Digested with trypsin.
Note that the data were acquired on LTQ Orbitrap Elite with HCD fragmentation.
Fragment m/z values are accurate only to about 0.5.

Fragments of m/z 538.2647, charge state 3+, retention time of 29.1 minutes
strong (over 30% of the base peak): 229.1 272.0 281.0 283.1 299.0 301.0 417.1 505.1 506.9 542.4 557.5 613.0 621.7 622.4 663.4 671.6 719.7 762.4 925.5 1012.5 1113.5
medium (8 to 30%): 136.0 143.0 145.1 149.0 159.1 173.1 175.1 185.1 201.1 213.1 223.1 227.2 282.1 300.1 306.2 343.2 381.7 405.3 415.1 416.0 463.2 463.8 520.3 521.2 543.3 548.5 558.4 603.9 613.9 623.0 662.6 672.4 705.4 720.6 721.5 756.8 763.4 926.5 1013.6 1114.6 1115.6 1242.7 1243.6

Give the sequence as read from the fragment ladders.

The uncharged mass of the precursor at m/z 538.2647 (3+) is 1611.772 Da.

We read the y series from the C-terminus, starting from water plus a proton (19.018):
y1 175.1: +156.1 = R
y2 306.2: +131.1 = M
y3 405.3: +99.1 = V
y4 542.4: +137.1 = H
y5 705.4: +163.0 = Y
y6 762.4: +57.0 = G
y7 925.5: +163.1 = Y
y8 1012.5: +87.0 = S
y9 1113.5: +101.0 = T
y10 1242.7: +129.2 = E
From the last y ion to the intact peptide (MH+): 370.1 = a gap of unknown composition

These singly charged ions give only part of the sequence: <gap 370.1>ETSYGYHVMR.

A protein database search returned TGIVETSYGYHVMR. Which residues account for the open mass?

Gap 370.1 -> TGIV (370.222)
The whole peptide comes to 1611.772 Da, against 1611.772 measured.

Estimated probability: 99%
Peak labels:
* 136.0 = immonium Y
* 159.1 = b(2)
* 175.1 = y(1)
* 272.0 = b(3) or y(4)(2+)
* 306.2 = y(2)
* 343.2 = a(4)
* 381.7 = y(6)(2+)
* 405.3 = y(3)
* 415.1 = y(10)(3+)
* 463.2 = y(7)(2+)
* 506.9 = y(8)(2+)
* 542.4 = y(4)
* 543.3 = y(4)+i
* 548.5 = y(9)-H2O(2+)
* 557.5 = y(9)(2+)
* 621.7 = y(10)(2+)
* 671.6 = y(11)(2+)
* 705.4 = y(5)
* 719.7 = b(13)(2+)
* 756.8 = y(13)(2+)
* 762.4 = y(6)
* 763.4 = y(6)+i
* 925.5 = y(7)
* 926.5 = y(7)+i
* 1012.5 = y(8)
* 1013.6 = y(8)+i
* 1113.5 = y(9)
* 1114.6 = y(9)+i
* 1242.7 = y(10)
* 1243.6 = y(10)+i